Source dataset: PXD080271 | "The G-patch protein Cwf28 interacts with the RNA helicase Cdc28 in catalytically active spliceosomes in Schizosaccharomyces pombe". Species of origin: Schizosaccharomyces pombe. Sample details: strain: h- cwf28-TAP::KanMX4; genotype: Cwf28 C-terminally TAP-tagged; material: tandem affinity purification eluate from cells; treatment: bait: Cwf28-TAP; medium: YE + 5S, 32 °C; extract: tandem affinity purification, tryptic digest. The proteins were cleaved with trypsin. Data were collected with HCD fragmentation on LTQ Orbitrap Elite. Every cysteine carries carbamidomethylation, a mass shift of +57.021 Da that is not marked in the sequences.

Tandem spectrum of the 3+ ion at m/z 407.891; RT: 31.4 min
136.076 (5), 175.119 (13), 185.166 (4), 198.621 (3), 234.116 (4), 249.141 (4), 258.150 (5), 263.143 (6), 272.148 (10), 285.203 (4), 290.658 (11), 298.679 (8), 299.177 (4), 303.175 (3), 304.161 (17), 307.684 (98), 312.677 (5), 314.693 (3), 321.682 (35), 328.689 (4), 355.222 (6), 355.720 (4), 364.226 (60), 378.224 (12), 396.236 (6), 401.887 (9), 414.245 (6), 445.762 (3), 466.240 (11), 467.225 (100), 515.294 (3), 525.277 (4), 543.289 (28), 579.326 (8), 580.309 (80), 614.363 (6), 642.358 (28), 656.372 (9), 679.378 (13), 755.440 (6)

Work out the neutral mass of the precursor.
1220.651 Da, obtained as 3 × (m/z − 1.00728).

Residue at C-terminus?
Residue: arginine (R).

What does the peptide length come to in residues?
Length: 9 residues.

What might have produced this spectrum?
RKEEVLYQ[+0.9840]R
Certainty: secure, 99%

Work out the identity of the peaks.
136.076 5 Y immonium
175.119 13 y1
185.166 4 unknown
198.621 3 b3-H2O^2
234.116 4 y3^2
249.141 4 unknown
258.150 5 unknown
263.143 6 b4-H2O^2
272.148 10 b4^2
285.203 4 b2
290.658 11 y4^2
298.679 8 unknown
299.177 4 unknown
303.175 3 unknown
304.161 17 y2
307.684 98 unknown
312.677 5 b5-H2O^2
314.693 3 unknown
321.682 35 b5^2
328.689 4 unknown
355.222 6 unknown
355.720 4 unknown
364.226 60 unknown
378.224 12 b6^2
396.236 6 b3-H2O
401.887 9 parent-H2O^3
414.245 6 b3
445.762 3 unknown
466.240 11 unknown
467.225 100 y3
515.294 3 a4
525.277 4 b4-H2O
543.289 28 b4
579.326 8 unknown
580.309 80 y4
614.363 6 a5
642.358 28 b5
656.372 9 unknown
679.378 13 y5
755.440 6 b6

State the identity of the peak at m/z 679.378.
The peak at m/z 679.378 belongs to y5, i.e. the last 5 residues (VLYQR), charge 1+.

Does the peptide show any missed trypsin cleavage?
Yes; the enzyme missed 2, after R1 and K2.

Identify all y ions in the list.
y1, y2, y3, y4 and y5.

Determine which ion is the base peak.
It is y3 at m/z 467.225: the last 3 residues (YQR), charge 1+.